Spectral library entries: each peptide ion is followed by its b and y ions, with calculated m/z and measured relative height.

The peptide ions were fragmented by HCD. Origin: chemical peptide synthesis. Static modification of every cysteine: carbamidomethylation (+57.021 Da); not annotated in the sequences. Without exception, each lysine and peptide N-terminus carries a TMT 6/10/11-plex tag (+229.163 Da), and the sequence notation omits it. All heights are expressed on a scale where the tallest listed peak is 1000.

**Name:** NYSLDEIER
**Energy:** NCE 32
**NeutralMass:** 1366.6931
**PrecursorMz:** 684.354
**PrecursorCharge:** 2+
      m/z rel. int. Annotation
  822.419      1000        b5
  546.288       980        y4
  175.119       870        y1
  951.462       810        b6
  344.213       360        b1
 1193.589       320        b8
  417.246       310        y3
 1024.495       250        y8
  594.308       240        b3
 1064.546       230        b7
  707.393       210        b4
  861.431       200        y7
  507.276       190        b2
  661.315        80        y5
  774.399        80        y6
  304.162        70        y2
$$$$

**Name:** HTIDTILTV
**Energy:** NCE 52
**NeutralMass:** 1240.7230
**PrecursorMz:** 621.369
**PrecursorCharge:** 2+
      m/z rel. int. Annotation
  696.388      1000        b4
  367.229       970        b1
  468.277       830        b2
  348.698       270      b4²⁺
  110.071       250     Imm-H
  219.134       210        y2
  581.361       170        b3
  118.086       120        y1
  797.435        70        b5
  910.520        40        b6
$$$$

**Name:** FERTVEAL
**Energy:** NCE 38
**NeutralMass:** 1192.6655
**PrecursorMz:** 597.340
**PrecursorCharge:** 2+
      m/z rel. int. Annotation
  496.274      1000      b6²⁺
  132.102       321        y1
  531.793       321      b7²⁺
  203.139       296        y2
  506.281       173        b2
  382.219       148      b4²⁺
  532.298       136        y5
  688.399       123        y6
  377.239       111        b1
  431.753       111      b5²⁺
  817.441       111        y7
  991.541        62        b6
  431.250        49        y4
  662.382        25        b3
  862.498        25        b5
 1062.578        25        b7
$$$$

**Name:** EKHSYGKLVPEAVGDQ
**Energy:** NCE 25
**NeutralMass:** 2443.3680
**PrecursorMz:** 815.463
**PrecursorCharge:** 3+
      m/z rel. int. Annotation
  865.532      1000      b9²⁺
  715.326       390        y7
  147.076       160        y1
 1014.098       140     b12²⁺
 1063.632       130     b13²⁺
 1149.657       120     b15²⁺
  978.580       100     b11²⁺
  262.103        70        y2
  319.125        70        y3
  418.193        70        y4
  427.268        50      b3²⁺
  489.230        50        y5
  552.316        50      b5²⁺
  759.456        50      b7²⁺
 1092.143        50     b14²⁺
  470.784        40      b4²⁺
  359.213        30        b1
  814.394        30        y8
  358.739        20      b2²⁺
  853.530        20        b3
 1043.589        20     y15²⁺
  914.058        10     b10²⁺
 1504.821        10       y12
$$$$

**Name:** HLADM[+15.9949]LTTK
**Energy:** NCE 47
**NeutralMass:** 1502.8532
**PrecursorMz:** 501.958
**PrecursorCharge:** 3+
      m/z rel. int. Annotation
  367.229      1000        b1
  333.692       780      b4²⁺
  376.276       350        y1
  477.323       320        y2
  666.377       310        b4
  480.313       230        b2
  240.660       180      b2²⁺
  578.371       180        y3
  276.179       130      b3²⁺
  551.350        90        b3
  184.118        70      b1²⁺
  407.210        40      b5²⁺
  691.455        30        y4
  813.413        10        b5
$$$$

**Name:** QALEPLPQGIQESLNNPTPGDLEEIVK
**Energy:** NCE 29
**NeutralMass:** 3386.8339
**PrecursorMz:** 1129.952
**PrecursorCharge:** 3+
      m/z rel. int. Annotation
  881.529      1000        b6
 1228.699       615        y9
 1426.799       577       y11
  376.276       461        y1
  614.853       385      y9²⁺
  671.393       385        b4
 1276.746       308       b10
 1106.641       192        b8
  475.344       154        y2
  713.903       154     y11²⁺
  542.350       115        b3
  588.428       115        y3
  717.471       115        y4
  959.597       115        y6
 1163.662       115        b9
 1329.746       115       y10
 1540.842       115       y12
 1131.646        77        y8
 1404.805        77       b11
 1533.847        77       b12
 1654.885        77       y13
 1962.049        77       b16
  358.229        38        b1
  768.445        38        b5
  846.513        38        y5
 1074.624        38        y7
$$$$

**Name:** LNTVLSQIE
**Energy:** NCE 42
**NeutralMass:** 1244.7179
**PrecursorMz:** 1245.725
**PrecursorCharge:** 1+
      m/z rel. int. Annotation
  558.345      1000        b3
  457.297       840        b2
  657.413       460        b4
  343.254       430        b1
  770.497       200        b5
  857.529        70        b6
  985.588        20        b7
  148.060        10        y1
$$$$

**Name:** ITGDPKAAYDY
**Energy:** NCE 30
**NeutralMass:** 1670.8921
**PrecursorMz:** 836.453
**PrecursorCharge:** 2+
      m/z rel. int. Annotation
  616.350      1000        b4
  745.916       700     b10²⁺
 1056.556       480        y7
  606.871       230      b8²⁺
  343.254       190        b1
  688.403       160      b9²⁺
  571.353       140      b7²⁺
  535.834       110      b6²⁺
  444.302        70        b2
 1329.652        40       y10
  501.323        30        b3
 1228.605        20        y9
  297.108        10        y2
  959.504        10        y6
$$$$

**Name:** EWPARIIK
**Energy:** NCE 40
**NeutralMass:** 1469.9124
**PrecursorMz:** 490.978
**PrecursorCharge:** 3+
      m/z rel. int. Annotation
  545.292      1000        b2
  376.276       826        y1
  359.213       750        b1
  489.360       696        y2
  556.861       457      y7²⁺
  602.444       370        y3
  435.245       315      b5²⁺
  463.821       196      y6²⁺
  713.382       196        b4
  642.345        65        b3
  491.787        54      b6²⁺
  926.635        43        y6
  379.776        33      y4²⁺
  415.295        22      y5²⁺
  982.567        11        b6
 1095.651        11        b7
$$$$

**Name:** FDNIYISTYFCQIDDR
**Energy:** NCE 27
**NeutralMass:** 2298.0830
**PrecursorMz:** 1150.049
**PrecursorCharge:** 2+
      m/z rel. int. Annotation
  290.146      1000        y2
  492.266       870        b2
  175.119       770        y1
  995.540       470        b6
  719.393       460        b4
  882.456       380        b5
 1304.558       300       y10
  606.308       250        b3
  377.239       190        b1
 1116.478       160        y8
 1417.642       150       y11
 1807.832       150       y14
 1082.572       130        b7
 1580.705       130       y12
  405.173       110        y3
  953.415       110        y7
 1217.526        90        y9
  518.257        60        y4
  806.346        60        y6
 1346.683        60        b9
 1493.751        50       b10
  646.315        40        y5
$$$$

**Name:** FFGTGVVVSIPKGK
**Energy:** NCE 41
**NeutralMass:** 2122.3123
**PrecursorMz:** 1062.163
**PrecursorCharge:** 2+
      m/z rel. int. Annotation
  887.608      1000        y4
  377.239       490        b1
  838.466       420        b6
  739.398       350        b5
  937.534       300        b7
  524.307       240        b2
  433.297       180        y2
  581.328       180        b3
  682.376       170        b4
 1036.603       150        b8
  376.276       140        y1
 1087.724       120        y6
 1123.635        90        b9
 1000.692        70        y5
 1186.792        70        y7
  790.555        40        y3
 1285.861        30        y8
  643.434        20      y8²⁺
$$$$

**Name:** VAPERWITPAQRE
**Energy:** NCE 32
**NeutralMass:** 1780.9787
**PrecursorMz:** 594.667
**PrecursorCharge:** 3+
      m/z rel. int. Annotation
  814.442      1000        y7
  391.740       620      b5²⁺
  626.371       570        b4
  578.815       530      y9²⁺
  600.310       520        y5
  591.845       440      b8²⁺
  701.358       380        y6
  675.890       360     b10²⁺
  400.276       320        b2
  727.381       310     y12²⁺
 1000.521       280        y8
  541.321       270      b7²⁺
  739.919       240     b11²⁺
  329.239       160        b1
  484.779       110      b6²⁺
  691.862       100     y11²⁺
  300.659        80      y5²⁺
  148.060        60        y1
  351.182        60      y6²⁺
$$$$